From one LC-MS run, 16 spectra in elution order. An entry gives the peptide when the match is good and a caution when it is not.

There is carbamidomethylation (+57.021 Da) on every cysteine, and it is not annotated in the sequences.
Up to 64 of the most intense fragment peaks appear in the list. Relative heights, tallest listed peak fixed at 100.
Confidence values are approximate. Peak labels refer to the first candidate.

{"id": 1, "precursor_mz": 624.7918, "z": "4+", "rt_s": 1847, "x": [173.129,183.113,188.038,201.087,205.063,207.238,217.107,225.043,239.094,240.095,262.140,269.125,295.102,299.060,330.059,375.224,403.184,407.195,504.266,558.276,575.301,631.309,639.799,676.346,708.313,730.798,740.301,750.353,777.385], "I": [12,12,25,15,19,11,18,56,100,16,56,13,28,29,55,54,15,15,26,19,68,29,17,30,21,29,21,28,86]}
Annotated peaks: 262.140 (y2 +DK); 375.224 (y3 +I); 504.266 (y4 +E); 575.301 (y5 +A); 676.346 (y6 +T); 777.385 (y7 +T); 205.063 (b2 +GM[Oxidation]); 558.276 (y5-NH3); 750.353 (y14-H2O++); 269.125 (b3-CH4SO); 730.798 (b13-H2O++); 201.087 (internal AE); 403.184 (internal TTAE)
Ranked matches:
1. GM[Oxidation]QVCLHHHM[Oxidation]GTGIQTTAEIDK - 90%
Theoretical neutral mass: 2495.1355 Da
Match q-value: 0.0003

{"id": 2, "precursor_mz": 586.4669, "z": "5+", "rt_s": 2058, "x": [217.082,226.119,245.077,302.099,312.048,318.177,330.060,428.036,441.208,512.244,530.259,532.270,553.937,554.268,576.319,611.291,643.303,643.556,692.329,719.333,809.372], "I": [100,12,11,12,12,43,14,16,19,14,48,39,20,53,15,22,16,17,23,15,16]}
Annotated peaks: 318.177 (y3 +GNK); 530.259 (y5 +PD); 532.270 (y9++); 611.291 (y11++ +SA); 245.077 (b2 +DE); 302.099 (b3 +G); 512.244 (y5-H2O); 217.082 (a2); 226.119 (internal PQ)
Ranked matches:
1. DEGGPGHRPQYGDGFHSAYVRDPDGNK - 60%
2. another sequence or form - 40%

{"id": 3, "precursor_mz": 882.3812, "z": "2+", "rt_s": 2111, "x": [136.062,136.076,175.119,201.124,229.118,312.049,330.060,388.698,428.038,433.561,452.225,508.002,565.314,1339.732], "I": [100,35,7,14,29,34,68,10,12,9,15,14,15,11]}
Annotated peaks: 175.119 (y1 +R); 452.225 (y3 +YN); 565.314 (y4 +L); 229.118 (b2 +VE); 201.124 (a2); 136.076 (imm(Y))
Ranked matches:
1. VEYNDM[Oxidation]NSTELYNR - 90%
Theoretical neutral mass: 1762.7468 Da
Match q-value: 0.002

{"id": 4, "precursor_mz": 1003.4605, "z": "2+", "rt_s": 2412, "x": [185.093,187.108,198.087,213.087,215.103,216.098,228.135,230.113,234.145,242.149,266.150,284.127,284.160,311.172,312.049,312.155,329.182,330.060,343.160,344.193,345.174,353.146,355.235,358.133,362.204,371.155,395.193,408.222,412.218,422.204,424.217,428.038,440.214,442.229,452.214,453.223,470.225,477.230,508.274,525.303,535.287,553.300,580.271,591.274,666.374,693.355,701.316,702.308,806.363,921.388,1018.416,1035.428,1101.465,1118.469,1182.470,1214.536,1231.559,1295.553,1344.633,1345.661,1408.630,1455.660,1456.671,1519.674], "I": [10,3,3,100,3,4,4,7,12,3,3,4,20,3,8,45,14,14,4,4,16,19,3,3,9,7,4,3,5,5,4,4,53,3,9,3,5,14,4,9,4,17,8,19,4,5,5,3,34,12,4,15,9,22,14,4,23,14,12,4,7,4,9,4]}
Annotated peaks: 234.145 (y2 +SK); 362.204 (y3 +Q); 477.230 (y4 +D); 591.274 (y5 +N); 806.363 (y7 +SQ); 921.388 (y8 +D); 1035.428 (y9 +N); 1182.470 (y10 +M[Oxidation]); 1295.553 (y11 +L); 1408.630 (y12 +L); 371.155 (b4); 470.225 (b5 +V); 344.193 (y3-H2O); 345.174 (y3-NH3); 701.316 (y6-H2O); 702.308 (y6-NH3); 1018.416 (y9-NH3); 1118.469 (y10-CH4SO); 1231.559 (y11-CH4SO); 1344.633 (y12-CH4SO); 1519.674 (y13-NH3); 353.146 (b4-H2O); 452.214 (b5-H2O); 580.271 (b6-H2O); 693.355 (b7-H2O); 228.135 (a3); 343.160 (a4); 442.229 (a5); 312.155 (internal PDV); 355.235 (internal QLL); 358.133 (internal QND); 440.214 (internal PDVQ); 553.300 (internal PDVQL)
Ranked matches:
1. SAPDVQLLM[Oxidation]NDSQNDQSK - 99%
Theoretical neutral mass: 2004.9058 Da
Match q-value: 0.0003

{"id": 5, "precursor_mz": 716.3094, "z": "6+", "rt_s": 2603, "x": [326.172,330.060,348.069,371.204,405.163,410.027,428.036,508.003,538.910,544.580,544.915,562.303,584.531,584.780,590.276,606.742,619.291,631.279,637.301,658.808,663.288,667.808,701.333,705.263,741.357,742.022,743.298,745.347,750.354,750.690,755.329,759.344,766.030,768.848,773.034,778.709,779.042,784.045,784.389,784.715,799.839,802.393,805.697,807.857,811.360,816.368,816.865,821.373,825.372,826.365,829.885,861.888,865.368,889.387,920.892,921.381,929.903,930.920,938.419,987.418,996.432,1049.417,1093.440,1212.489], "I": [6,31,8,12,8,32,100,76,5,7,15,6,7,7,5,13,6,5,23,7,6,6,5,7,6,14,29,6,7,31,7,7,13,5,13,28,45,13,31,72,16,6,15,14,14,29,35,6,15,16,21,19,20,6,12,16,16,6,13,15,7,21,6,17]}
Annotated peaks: 371.204 (y3 +HSK); 637.301 (y5 +HE); 889.387 (y7 +HD); 1049.417 (y8 +C); 1212.489 (y9 +Y); 606.742 (y9++); 663.288 (y10++ +L); 743.298 (y11++ +C); 799.839 (y12++ +L); 865.368 (y13++ +M); 929.903 (y14++ +E); 667.808 (b11++); 825.372 (b14++ +SNN); 938.419 (b16++ +PE); 619.291 (y5-H2O); 920.892 (y14-H2O++); 921.381 (y14-NH3++); 326.172 (b3-H2O); 562.303 (b5-H2O); 590.276 (b10-H2O++); 658.808 (b11-H2O++); 759.344 (b13-H2O++); 816.368 (b14-H2O++); 816.865 (b14-NH3++); 987.418 (b17-NH3++); 405.163 (internal MLC)
Ranked matches:
1. ELTVHHIDHDHSNNPEDGSNWEMLCLYCHDHEHSK - 90%
Theoretical neutral mass: 4291.7919 Da
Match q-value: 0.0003

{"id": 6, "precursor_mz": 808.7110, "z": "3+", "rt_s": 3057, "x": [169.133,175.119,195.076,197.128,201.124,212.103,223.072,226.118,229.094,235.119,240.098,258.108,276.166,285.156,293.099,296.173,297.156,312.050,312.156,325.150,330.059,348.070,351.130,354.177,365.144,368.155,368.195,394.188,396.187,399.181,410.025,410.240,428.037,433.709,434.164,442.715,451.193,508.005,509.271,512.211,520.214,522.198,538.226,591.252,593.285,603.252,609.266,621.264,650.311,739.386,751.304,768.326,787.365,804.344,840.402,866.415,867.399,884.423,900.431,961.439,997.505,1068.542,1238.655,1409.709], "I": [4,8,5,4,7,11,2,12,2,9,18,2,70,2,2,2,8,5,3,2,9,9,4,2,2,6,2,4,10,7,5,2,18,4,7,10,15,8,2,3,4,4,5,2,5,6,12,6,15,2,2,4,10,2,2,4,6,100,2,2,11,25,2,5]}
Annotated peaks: 175.119 (y1 +R); 276.166 (y2 +T); 593.285 (y5 +TTD); 650.311 (y6 +G); 787.365 (y7 +H); 394.188 (y7++); 884.423 (y8 +P); 442.715 (y8++); 997.505 (y9 +I); 1068.542 (y10 +A); 1238.655 (y12 +GI); 1409.709 (y14 +GN); 258.108 (b2 +EQ); 866.415 (y8-H2O); 867.399 (y8-NH3); 433.709 (y8-H2O++); 240.098 (b2-H2O); 368.155 (b3-H2O); 229.094 (internal GNG); 235.119 (internal PH); 285.156 (internal LGN); 609.266 (internal PHGTTD)
Ranked matches:
1. EQQTS[Phospho]TFLGNGIAIPHGTTDTR - 45%
2. EQQTST[Phospho]FLGNGIAIPHGTTDTR - 25%
3. EQQT[Phospho]STFLGNGIAIPHGTTDTR - 25%
The peaks do not settle the modification site.

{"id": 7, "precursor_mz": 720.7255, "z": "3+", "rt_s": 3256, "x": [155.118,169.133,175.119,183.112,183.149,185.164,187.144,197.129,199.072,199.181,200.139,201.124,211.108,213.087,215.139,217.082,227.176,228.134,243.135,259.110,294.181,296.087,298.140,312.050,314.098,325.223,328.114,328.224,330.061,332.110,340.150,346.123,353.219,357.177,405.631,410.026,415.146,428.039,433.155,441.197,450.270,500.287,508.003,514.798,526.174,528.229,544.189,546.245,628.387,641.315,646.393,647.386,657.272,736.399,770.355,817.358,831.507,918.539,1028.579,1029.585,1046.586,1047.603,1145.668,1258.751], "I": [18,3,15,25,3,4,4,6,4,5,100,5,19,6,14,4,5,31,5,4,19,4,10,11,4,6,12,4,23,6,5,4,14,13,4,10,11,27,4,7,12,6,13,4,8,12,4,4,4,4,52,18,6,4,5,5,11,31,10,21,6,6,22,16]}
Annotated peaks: 294.181 (y2 +FK); 197.129 (y3++ +V); 450.270 (y4 +G); 646.393 (y6 +PV); 831.507 (y8 +GK); 918.539 (y9 +S); 1145.668 (y11 +VQ); 1258.751 (y12 +L); 228.134 (b2 +NL); 357.177 (b3 +E); 1028.579 (y10-H2O); 514.798 (y10-H2O++); 211.108 (b2-NH3); 340.150 (b3-NH3); 200.139 (a2); 187.144 (internal TL-CO); 199.072 (internal ES-H2O); 199.181 (internal LL-CO); 215.139 (internal TL); 217.082 (internal ES); 227.176 (internal LL); 243.135 (internal LE); 314.098 (internal ESD-H2O); 325.223 (internal KPV); 328.114 (internal DET-H2O); 328.224 (internal TLL); 332.110 (internal ESD); 346.123 (internal DET); 353.219 (internal PVGV); 433.155 (internal SDET); 500.287 (internal PVGVF)
Ranked matches:
1. NLESDETLLVQSGKPVGVFK - 99%
Theoretical neutral mass: 2159.1474 Da
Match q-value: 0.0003

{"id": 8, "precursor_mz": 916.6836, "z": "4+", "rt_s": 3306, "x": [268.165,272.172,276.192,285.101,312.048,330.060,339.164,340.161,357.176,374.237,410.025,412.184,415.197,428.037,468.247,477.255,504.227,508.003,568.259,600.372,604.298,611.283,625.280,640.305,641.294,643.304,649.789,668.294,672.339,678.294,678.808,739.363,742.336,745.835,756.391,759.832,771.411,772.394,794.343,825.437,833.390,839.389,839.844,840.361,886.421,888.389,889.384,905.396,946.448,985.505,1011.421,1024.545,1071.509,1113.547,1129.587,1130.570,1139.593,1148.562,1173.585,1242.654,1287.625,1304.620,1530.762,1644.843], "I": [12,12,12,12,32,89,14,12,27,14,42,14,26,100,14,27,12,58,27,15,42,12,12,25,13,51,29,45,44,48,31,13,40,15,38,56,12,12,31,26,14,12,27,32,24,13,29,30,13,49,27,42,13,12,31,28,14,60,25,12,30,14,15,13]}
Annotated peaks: 600.372 (y5); 1129.587 (y9); 1242.654 (y10 +I); 1530.762 (y13 +NSS); 886.421 (y22+++); 285.101 (b2 +HM[Oxidation]); 668.294 (b5 +VFH); 504.227 (b8++ +PNQ); 568.259 (b9++ +Q); 649.789 (b10++ +Y); 678.294 (b11++ +G); 759.832 (b12++ +Y); 839.844 (b13++ +C); 889.384 (b14++ +V); 604.298 (b5-CH4SO); 1071.509 (b9-CH4SO); 640.305 (a5); 339.164 (internal NEL-H2O); 340.161 (internal PNQ); 357.176 (internal NEL); 415.197 (internal VWE)
Ranked matches:
1. HM[Oxidation]VFHPNQQYGYCVNELNSSIDVWELKDPK - 90%
Theoretical neutral mass: 3662.6922 Da
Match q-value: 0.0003

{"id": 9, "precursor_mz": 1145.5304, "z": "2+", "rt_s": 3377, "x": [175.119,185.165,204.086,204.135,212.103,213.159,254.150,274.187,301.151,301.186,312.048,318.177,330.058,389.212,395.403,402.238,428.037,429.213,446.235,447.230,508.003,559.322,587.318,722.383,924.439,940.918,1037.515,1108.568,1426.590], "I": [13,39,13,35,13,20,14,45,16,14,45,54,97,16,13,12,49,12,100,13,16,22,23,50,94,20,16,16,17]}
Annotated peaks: 204.135 (y2 +GK); 318.177 (y3 +N); 389.212 (y4 +A); 446.235 (y5 +G); 559.322 (y6 +L); 722.383 (y7 +Y); 924.439 (y9 +SD); 1037.515 (y10 +I); 1108.568 (y11 +A); 213.159 (b2 +VI); 301.151 (y3-NH3); 429.213 (y5-NH3); 185.165 (a2)
Ranked matches:
1. VIGTATSES[Phospho]GAQAISDYLGANGK - 45%
2. VIGTATS[Phospho]ESGAQAISDYLGANGK - 20%
3. VIGTAT[Phospho]SESGAQAISDYLGANGK - 10%
4. VIGT[Phospho]ATSESGAQAISDYLGANGK - 10%
The peaks do not settle the modification site.

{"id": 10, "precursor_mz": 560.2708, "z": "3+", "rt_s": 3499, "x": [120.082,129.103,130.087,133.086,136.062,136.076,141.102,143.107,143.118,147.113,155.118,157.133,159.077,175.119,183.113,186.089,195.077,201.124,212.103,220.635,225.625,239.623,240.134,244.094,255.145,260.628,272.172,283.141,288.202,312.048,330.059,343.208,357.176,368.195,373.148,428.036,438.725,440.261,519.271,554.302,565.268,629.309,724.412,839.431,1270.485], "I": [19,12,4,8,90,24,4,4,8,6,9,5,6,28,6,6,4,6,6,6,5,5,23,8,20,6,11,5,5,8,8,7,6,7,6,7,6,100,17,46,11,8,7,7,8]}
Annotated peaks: 175.119 (y1 +R); 272.172 (y2 +P); 343.208 (y3 +A); 440.261 (y4 +P); 220.635 (y4++); 554.302 (y5 +N); 724.412 (y7 +GI); 839.431 (y8 +D); 255.145 (y2-NH3); 183.113 (b2-H3PO4); 240.134 (b3-H3PO4); 368.195 (b4-H3PO4); 629.309 (b6-H3PO4); 186.089 (internal GQ); 212.103 (internal NP); 283.141 (internal NPA); 120.082 (imm(F))
Ranked matches:
1. S[Phospho]LGQFNLDGINPAPR - 99%
Theoretical neutral mass: 1677.7876 Da
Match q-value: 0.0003

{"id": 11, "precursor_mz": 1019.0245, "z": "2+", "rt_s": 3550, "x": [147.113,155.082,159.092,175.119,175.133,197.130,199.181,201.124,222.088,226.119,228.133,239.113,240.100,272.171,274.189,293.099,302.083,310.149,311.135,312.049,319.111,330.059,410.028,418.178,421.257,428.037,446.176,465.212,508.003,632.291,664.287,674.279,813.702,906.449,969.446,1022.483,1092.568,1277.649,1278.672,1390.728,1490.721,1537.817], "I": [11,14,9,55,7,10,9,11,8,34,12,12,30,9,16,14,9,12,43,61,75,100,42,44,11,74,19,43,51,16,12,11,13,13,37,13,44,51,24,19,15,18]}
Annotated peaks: 175.119 (y1 +R); 274.189 (y2 +V); 421.257 (y3 +F); 1092.568 (y10); 1277.649 (y12 +NA); 1390.728 (y13 +L); 1537.817 (y14 +F); 239.113 (b2-H2O); 240.100 (b2-NH3); 310.149 (b3-H2O); 311.135 (b3-NH3)
Ranked matches:
1. QQAATFLNAGSAEEVVFVR - 90%
Theoretical neutral mass: 2036.0327 Da
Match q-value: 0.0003

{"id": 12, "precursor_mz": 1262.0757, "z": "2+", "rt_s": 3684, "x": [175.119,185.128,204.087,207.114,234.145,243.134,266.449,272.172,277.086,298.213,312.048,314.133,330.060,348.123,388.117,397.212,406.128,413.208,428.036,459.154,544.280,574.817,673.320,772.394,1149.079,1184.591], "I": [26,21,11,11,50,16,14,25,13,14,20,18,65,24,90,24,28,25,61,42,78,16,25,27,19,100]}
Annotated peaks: 234.145 (y2 +SK); 397.212 (y3 +Y); 544.280 (y4 +F); 673.320 (y5 +E); 772.394 (y6 +V); 1184.591 (y10); 185.128 (b2 +AL); 298.213 (b3 +I); 348.123 (internal EM[Oxidation]A); 388.117 (internal EEM[Oxidation]-H2O); 406.128 (internal EEM[Oxidation]); 413.208 (internal PSEV)
Ranked matches:
1. ALIEEM[Oxidation]ASAYEDPSEVVEFYSK - 90%
Theoretical neutral mass: 2522.1411 Da
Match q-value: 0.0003

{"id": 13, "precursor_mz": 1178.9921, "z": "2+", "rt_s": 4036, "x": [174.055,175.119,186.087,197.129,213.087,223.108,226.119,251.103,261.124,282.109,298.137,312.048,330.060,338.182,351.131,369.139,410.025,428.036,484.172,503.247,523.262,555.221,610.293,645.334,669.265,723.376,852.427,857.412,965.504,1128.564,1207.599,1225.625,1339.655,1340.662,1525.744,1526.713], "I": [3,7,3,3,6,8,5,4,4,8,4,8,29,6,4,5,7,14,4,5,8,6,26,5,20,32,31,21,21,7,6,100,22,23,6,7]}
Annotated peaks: 175.119 (y1 +R); 338.182 (y2 +Y); 523.262 (y4 +AN); 610.293 (y5 +S); 723.376 (y6 +L); 852.427 (y7 +E); 965.504 (y8 +L); 1128.564 (y9 +Y); 1225.625 (y10 +P); 1339.655 (y11 +N); 1525.744 (y12 +W); 251.103 (b2 +SY); 1207.599 (y10-H2O); 223.108 (a2); 186.087 (internal AN); 213.087 (internal DP); 261.124 (internal PY); 503.247 (internal PYLE); 1340.662 (y11 isotope)
Ranked matches:
1. SYDPDS[Phospho]SWNPYLELSANYR - 55%
2. SYDPDSS[Phospho]WNPYLELSANYR - 35%
The peaks do not settle the modification site.

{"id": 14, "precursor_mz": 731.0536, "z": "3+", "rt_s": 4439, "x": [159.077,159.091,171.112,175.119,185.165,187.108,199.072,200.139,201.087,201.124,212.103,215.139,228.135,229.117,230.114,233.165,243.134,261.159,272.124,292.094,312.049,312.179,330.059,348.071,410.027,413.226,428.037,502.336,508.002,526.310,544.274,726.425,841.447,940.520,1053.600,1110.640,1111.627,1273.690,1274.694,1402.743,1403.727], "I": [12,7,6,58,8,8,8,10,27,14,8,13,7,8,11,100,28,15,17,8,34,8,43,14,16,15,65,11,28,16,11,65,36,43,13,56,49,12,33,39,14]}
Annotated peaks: 175.119 (y1 +R); 312.179 (y2 +H); 413.226 (y3 +T); 526.310 (y4 +L); 726.425 (y6 +SI); 841.447 (y7 +D); 940.520 (y8 +V); 1053.600 (y9 +L); 1273.690 (y11 +YG); 1402.743 (y12 +E); 261.159 (b2 +FL); 233.165 (a2); 159.077 (internal SA); 171.112 (internal AV); 201.087 (internal AE); 201.124 (internal LS); 212.103 (internal SAA-H2O); 215.139 (internal LT); 229.117 (internal VE); 230.114 (internal SAA); 272.124 (internal AAE)
Ranked matches:
1. FLSAAEAVEYGLVDSILTHR - 99%
Theoretical neutral mass: 2190.1321 Da
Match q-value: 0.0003

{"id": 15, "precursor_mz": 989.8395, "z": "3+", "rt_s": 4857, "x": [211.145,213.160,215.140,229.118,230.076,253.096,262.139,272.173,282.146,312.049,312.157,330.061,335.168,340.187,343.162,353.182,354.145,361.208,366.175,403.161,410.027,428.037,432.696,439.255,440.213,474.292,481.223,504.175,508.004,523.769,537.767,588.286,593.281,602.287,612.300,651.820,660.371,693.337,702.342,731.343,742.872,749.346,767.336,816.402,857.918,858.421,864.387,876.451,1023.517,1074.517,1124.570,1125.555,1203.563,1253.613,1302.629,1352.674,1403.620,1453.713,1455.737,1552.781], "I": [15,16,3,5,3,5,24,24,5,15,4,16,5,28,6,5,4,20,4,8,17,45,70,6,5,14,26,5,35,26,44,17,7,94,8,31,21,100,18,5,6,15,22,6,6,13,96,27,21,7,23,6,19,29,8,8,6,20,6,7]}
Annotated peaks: 262.139 (y2 +DK); 361.208 (y3 +V); 474.292 (y4 +I); 660.371 (y5 +W); 876.451 (y7 +SE); 1023.517 (y8 +F); 1124.570 (y9 +T); 1253.613 (y10 +E); 1352.674 (y11 +V); 1453.713 (y12 +T); 1552.781 (y13 +V); 213.160 (b2 +IV); 858.421 (y7-H2O); 282.146 (internal PPS); 340.187 (internal PLE); 343.162 (internal PSAS); 353.182 (internal PPSA); 403.161 (internal SEW); 439.255 (internal PLEV); 440.213 (internal PPSAS)
Ranked matches:
1. IVPPSASATHDPLEVTVETFSEWIVDK - 85%
2. another sequence or form - 15%
Theoretical neutral mass: 2966.4913 Da
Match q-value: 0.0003

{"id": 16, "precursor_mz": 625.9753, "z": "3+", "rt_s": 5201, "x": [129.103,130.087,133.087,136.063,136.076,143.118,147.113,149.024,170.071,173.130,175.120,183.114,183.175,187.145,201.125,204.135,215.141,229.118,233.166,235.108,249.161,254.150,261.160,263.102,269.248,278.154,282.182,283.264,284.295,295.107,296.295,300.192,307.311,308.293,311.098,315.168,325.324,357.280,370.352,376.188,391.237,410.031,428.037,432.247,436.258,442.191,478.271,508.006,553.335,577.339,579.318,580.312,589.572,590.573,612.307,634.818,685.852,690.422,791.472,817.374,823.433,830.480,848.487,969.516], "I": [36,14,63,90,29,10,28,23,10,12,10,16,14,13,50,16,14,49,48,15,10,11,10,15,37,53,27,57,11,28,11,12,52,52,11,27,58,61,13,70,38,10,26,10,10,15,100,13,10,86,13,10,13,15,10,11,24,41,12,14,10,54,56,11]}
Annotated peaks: 147.113 (y1 +K); 278.154 (y2 +M); 391.237 (y3 +L); 478.271 (y4 +S); 577.339 (y5 +V); 690.422 (y6 +L); 791.472 (y7 +T); 848.487 (y8 +G); 229.118 (b2 +ID); 376.188 (b3 +F); 129.103 (y1-H2O); 130.087 (y1-NH3); 830.480 (y8-H2O); 817.374 (b8-H3PO4); 201.125 (a2); 282.182 (internal LVS-H2O); 300.192 (internal LVS); 315.168 (internal SGLG)
Ranked matches:
1. IDFIDS[Phospho]SGLGTLVSLMK - 50%
2. IDFIDSS[Phospho]GLGTLVSLMK - 50%
The peaks do not settle the modification site.

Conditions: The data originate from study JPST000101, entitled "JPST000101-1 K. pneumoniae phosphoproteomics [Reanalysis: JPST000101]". Taxon: Klebsiella pneumoniae. Experimental condition: extract: phosphopeptide enrichment. Protease for the digest: trypsin. Spectra from TripleTOF 5600.